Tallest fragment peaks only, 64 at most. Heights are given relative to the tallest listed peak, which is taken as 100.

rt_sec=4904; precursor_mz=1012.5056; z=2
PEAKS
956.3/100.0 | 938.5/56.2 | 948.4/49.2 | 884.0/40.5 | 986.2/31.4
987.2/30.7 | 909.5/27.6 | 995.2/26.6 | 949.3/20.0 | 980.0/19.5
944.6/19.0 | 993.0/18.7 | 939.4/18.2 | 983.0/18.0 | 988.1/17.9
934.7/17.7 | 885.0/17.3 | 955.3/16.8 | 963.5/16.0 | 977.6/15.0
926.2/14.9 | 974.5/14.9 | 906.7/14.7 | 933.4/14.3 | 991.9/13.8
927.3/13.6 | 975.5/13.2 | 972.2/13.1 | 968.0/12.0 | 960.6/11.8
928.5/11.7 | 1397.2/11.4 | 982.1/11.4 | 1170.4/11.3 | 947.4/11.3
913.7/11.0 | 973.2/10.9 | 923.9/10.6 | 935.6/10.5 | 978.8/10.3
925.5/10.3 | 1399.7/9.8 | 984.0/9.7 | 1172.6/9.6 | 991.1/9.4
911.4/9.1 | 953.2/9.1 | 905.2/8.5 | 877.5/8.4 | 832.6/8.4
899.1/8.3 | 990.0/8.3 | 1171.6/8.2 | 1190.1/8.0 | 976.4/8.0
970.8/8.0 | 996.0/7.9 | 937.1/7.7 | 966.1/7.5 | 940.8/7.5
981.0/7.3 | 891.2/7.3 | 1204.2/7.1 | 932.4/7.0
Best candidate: [Carbamidomethyl]-SLPASLVEPDFVMTDFAK [about even, 40%]
Measured neutral mass: 2022.997 Da
Peaks accounted for:
884.0: y(16) 2+
940.8: y(17) 2+
1170.4: y(10)
1171.6: y(10) iso1

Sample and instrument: Proteolysis: trypsin. For these spectra the fragmentation method was CID. Low-resolution MS/MS; allow 0.5 m/z on fragment masses.